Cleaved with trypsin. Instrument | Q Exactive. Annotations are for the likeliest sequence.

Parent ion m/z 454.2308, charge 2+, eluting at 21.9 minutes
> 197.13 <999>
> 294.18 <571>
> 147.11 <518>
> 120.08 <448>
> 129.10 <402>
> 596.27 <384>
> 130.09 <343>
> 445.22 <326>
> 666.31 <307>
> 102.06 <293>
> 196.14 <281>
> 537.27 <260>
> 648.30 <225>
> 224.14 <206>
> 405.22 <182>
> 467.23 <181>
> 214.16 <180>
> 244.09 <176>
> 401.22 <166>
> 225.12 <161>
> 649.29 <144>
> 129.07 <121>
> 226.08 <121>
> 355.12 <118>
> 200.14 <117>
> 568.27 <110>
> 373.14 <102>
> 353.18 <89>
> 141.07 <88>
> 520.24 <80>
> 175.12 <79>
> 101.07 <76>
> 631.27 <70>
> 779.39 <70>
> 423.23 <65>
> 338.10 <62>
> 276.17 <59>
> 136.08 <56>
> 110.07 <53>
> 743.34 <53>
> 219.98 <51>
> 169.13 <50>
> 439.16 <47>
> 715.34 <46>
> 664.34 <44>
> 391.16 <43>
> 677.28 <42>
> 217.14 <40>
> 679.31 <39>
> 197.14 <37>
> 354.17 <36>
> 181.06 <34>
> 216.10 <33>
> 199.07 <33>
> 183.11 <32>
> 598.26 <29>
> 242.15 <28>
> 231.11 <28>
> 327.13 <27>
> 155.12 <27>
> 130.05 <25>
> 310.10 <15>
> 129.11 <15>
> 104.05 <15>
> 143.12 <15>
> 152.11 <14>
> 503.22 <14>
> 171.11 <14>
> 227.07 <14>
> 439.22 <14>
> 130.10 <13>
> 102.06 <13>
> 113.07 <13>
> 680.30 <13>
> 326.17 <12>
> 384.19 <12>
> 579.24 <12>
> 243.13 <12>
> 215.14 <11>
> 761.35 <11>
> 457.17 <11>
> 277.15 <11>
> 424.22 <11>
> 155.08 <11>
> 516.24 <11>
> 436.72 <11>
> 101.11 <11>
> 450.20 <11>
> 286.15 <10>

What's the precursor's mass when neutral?
906.447 Da, where the mass equals 2 times (m/z − 1.00728).

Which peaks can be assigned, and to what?
147.11 -> y1 | 294.18 -> y2 | 423.23 -> y3 | 537.27 -> y4 | 666.31 -> y5 | 779.39 -> y6 | 242.15 -> b2 | 761.35 -> b6 | 129.10 -> y1-H2O | 130.09 -> y1-NH3 | 276.17 -> y2-H2O | 277.15 -> y2-NH3 | 405.22 -> y3-H2O | 520.24 -> y4-NH3 | 648.30 -> y5-H2O | 649.29 -> y5-NH3 | 224.14 -> b2-H2O | 225.12 -> b2-NH3 | 353.18 -> b3-H2O | 354.17 -> b3-NH3 | 467.23 -> b4-H2O | 596.27 -> b5-H2O | 743.34 -> b6-H2O | 101.07 -> a1 | 214.16 -> a2 | 445.22 -> precursor-H2O²⁺ | 215.14 -> internal LE-CO | 216.10 -> internal EN-CO | 226.08 -> internal EN-H2O | 243.13 -> internal LE | 244.09 -> internal EN | 355.12 -> internal ENE-H2O | 373.14 -> internal ENE | 391.16 -> internal NEF | 101.11 -> immonium K | 102.06 -> immonium E | 120.08 -> immonium F

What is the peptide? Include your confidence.
#1 QLENEFK: almost certain